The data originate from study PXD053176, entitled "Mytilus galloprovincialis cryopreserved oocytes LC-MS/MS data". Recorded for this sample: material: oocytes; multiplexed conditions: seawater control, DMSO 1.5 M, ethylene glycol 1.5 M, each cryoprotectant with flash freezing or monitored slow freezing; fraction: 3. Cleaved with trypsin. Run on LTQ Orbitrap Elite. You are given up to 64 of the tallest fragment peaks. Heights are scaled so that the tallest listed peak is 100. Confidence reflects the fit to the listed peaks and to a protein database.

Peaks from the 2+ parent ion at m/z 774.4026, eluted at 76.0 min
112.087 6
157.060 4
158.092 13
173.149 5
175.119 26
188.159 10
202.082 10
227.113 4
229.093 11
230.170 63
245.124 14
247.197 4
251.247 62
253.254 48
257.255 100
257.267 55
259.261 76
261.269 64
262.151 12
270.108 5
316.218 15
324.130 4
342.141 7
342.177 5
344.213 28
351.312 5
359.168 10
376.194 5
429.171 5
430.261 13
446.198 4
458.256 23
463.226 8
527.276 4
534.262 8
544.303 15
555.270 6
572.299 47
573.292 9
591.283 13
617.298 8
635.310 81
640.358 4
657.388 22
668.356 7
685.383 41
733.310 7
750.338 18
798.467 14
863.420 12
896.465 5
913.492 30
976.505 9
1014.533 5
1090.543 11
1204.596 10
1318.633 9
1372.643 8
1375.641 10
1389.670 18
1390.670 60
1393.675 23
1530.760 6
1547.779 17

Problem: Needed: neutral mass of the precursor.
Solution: Result 1546.791 Da; calc: (m/z − 1.00728) × 2.

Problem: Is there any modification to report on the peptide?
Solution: Yes. What should be reported: a TMT 6/10/11-plex tag on the N-terminus and oxidation on M9.

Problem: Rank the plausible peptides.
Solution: (+229.16)-NMPLLDAIM(+15.99)ER
Match confidence: 0.90

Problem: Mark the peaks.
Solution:
mz,ion
175.119,y1+
635.310,y5+
750.338,y6+
863.420,y7+
976.505,y8+
1204.596,y10+
344.213,b1+
572.299,b3+
685.383,b4+
798.467,b5+
913.492,b6+
158.092,y1-NH3+
617.298,y5-H2O+
733.310,y6-NH3+
555.270,b3-NH3+
668.356,b4-NH3+
896.465,b6-NH3+
316.218,a1+
544.303,a3+
657.388,a4+
112.087,Imm-R-NH3
230.170,intact tag

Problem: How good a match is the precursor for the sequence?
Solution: The expected m/z is 774.4098, making the error -9.3 ppm.

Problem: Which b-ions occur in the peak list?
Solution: b1, b3, b4, b5 and b6.

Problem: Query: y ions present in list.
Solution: y1, y5, y6, y7, y8 and y10.